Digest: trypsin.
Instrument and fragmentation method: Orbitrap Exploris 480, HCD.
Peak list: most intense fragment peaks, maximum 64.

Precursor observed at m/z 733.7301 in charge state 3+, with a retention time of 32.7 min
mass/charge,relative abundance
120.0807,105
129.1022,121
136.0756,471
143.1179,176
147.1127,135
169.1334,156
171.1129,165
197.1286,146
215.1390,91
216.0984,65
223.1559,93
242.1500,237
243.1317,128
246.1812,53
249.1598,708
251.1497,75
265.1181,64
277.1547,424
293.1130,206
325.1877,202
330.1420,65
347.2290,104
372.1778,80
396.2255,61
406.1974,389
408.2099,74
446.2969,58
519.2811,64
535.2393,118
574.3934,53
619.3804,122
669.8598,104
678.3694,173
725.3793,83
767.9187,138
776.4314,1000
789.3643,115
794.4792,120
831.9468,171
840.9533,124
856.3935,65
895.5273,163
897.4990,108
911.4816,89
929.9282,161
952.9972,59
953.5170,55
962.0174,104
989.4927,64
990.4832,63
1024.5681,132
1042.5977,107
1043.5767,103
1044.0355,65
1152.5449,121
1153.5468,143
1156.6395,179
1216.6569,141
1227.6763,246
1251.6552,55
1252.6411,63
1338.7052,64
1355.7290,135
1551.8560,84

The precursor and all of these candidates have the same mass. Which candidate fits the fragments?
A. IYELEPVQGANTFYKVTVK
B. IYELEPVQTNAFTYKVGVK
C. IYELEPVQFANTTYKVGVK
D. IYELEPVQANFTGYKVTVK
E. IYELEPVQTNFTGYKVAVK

Option: D; peptide: IYELEPVQANFTGYKVTVK. Counting the matched b and y ions gives 16 for A, 14 for B, 15 for C, 20 for D and 13 for E.

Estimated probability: 0.99
Annotation: 120.0807 is immonium F; 129.1022 is y1-H2O; 136.0756 is immonium Y; 147.1127 is y1; 169.1334 is int. PV-CO; 197.1286 is int. PV; 215.1390 is y4-NH3 2+; 246.1812 is y2; 249.1598 is a2; 265.1181 is int. YE-CO; 277.1547 is b2; 293.1130 is int. YE; 325.1877 is int. PVQ; 347.2290 is y3; 372.1778 is int. ELE; 396.2255 is int. PVQA; 406.1974 is b3; 446.2969 is y4; 519.2811 is b4; 535.2393 is int. YELE; 574.3934 is y5; 669.8598 is y12-NH3 2+; 678.3694 is y12 2+; 767.9187 is y14-NH3 2+; 776.4314 is y14 2+; 794.4792 is y7; 831.9468 is y15-H2O 2+; 840.9533 is y15 2+; 895.5273 is y8; 897.4990 is y16 2+; 962.0174 is y17 2+; 1042.5977 is y9; 1156.6395 is y10; 1227.6763 is y11; 1338.7052 is y12-NH3; 1355.7290 is y12; 1551.8560 is y14